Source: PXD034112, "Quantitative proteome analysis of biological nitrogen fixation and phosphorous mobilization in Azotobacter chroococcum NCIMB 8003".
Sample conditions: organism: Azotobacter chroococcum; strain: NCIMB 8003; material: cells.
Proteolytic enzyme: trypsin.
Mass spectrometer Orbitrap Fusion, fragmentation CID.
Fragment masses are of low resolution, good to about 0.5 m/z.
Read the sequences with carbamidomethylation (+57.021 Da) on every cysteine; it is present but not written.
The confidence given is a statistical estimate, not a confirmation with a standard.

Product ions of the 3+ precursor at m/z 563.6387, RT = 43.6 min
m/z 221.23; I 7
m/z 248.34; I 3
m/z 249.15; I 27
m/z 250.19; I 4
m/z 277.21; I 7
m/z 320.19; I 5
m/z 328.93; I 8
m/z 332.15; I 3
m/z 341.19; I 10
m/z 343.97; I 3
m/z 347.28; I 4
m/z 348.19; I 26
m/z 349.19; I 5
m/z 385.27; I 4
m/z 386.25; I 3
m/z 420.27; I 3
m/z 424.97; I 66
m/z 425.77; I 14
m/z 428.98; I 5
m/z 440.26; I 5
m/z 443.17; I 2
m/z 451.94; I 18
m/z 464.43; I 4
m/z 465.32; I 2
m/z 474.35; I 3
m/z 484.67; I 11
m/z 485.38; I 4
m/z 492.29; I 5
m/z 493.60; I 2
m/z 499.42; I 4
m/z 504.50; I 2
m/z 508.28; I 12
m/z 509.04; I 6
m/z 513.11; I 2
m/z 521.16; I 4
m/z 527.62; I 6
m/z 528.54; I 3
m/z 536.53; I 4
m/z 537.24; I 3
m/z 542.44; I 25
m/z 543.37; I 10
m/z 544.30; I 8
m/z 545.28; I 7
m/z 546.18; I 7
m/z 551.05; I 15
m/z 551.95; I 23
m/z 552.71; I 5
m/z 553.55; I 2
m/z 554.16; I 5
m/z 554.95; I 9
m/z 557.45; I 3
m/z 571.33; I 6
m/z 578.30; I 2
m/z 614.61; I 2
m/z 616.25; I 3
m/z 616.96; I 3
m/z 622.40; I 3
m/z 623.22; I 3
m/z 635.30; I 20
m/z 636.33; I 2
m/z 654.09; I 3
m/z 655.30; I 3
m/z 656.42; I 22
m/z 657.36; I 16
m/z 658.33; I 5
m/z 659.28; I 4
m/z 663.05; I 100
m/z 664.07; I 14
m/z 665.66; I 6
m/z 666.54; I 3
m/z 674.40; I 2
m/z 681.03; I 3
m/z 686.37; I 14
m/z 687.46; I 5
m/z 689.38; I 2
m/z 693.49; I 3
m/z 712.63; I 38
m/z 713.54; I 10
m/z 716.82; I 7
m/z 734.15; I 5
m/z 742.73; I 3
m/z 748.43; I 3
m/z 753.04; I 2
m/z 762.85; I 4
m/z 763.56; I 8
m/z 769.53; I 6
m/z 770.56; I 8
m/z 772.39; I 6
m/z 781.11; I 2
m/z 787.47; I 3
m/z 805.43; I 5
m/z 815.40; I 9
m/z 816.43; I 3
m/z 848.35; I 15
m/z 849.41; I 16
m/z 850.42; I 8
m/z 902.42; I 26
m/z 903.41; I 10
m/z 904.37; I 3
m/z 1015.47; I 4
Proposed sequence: QHVPVLISEDMVGHK, 0.99
Molecular formula: C74H121N21O22S
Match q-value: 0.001
Residues the ladder does not order: Q1-H2, P4-L6, G13-K15
Peak assignments:
y12²⁺: 663.05
y13²⁺: 712.63
b2-NH3: 249.15
b3-NH3: 348.19
y8: 902.42
b6-H2O: 656.42
y8²⁺: 451.94
b10-H2O²⁺: 551.05
y6: 686.37
y9²⁺: 508.28
y8 isotope: 903.41
y3: 341.19
y7: 815.40
y5: 571.33
y4: 440.26
y6 isotope: 687.46
y9: 1015.47
y7 isotope: 816.43
b7: 787.47
b6: 674.40